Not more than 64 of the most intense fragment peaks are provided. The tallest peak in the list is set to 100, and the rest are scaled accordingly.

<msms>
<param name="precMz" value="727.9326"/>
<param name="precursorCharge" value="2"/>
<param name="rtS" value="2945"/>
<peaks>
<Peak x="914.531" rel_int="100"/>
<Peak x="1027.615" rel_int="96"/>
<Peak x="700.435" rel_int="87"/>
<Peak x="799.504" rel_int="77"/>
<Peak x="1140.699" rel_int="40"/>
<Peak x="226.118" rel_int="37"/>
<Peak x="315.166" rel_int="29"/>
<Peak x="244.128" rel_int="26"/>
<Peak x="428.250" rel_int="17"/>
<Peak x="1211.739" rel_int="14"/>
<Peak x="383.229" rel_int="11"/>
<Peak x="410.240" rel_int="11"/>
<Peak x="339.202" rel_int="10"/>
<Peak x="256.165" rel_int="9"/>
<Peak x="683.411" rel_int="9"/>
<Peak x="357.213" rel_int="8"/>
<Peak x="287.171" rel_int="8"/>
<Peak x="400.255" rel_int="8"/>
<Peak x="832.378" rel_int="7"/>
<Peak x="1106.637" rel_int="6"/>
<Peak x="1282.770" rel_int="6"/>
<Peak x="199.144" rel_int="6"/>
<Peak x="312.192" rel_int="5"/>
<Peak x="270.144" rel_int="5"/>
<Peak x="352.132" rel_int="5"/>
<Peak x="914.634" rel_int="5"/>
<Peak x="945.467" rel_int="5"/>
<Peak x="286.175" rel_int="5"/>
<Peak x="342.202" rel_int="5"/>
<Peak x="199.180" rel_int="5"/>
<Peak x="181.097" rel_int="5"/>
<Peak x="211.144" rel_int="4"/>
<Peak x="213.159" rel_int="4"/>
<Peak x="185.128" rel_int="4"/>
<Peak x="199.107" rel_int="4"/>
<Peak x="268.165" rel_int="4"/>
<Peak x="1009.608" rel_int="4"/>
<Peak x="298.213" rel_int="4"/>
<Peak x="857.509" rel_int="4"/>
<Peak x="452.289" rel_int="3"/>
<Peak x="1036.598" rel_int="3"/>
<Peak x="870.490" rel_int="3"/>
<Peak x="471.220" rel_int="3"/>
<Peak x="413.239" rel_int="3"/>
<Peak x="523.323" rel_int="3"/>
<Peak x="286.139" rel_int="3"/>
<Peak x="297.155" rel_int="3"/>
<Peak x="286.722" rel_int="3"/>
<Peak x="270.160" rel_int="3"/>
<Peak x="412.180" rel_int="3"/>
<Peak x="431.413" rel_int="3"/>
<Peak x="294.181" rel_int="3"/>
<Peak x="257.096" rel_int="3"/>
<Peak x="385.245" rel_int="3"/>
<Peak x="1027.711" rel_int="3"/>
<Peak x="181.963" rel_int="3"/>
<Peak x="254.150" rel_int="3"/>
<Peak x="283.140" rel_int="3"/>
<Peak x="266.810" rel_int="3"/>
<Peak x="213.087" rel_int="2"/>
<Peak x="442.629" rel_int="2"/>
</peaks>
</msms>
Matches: {"ATAALLDVPTTLLR": "secure"}
PTMs: none
Chemical formula: C65H115N17O20
Calculated monoisotopic mass: 1453.8504 Da
Precursor error: +0.1 ppm
Backbone bonds with an ion: 7 of 13
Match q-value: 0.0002
Protein match: magnesium chelatase (bchH-3, H2VFJ9)
Position in protein: 423-436
Precursor neutral mass: 1453.851 Da
Annotated peaks: 181.10 is internal-PT-H2O | 185.13 is internal-AL | 199.11 is internal-PT | 226.12 is b3-H2O | 244.13 is b3 | 256.17 is internal-AAL | 287.17 is a4 | 297.16 is b4-H2O | 298.21 is internal-ALL | 315.17 is b4 | 342.20 is internal-LLD | 357.21 is internal-TAAL | 400.26 is y7++ | 410.24 is b5-H2O | 413.24 is internal-ALLD | 428.25 is b5 | 523.32 is b6-H2O | 683.41 is y6-NH3 | 700.44 is y6 | 799.50 is y7 | 914.53 is y8 | 1009.61 is y9-H2O | 1027.62 is y9 | 1140.70 is y10 | 1211.74 is y11 | 1282.77 is y12

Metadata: The material is from Chlorobaculum tepidum TLS. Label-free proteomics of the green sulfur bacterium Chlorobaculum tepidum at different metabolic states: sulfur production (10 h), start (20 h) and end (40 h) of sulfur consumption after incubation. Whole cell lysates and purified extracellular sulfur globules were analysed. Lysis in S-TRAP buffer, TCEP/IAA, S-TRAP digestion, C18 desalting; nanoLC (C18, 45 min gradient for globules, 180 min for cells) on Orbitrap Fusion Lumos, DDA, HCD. Recorded for this sample: material: extracellular sulfur globules; time: 40 hours post incubation. Proteins were subjected to digestion with trypsin. Fragmentation was carried out by HCD.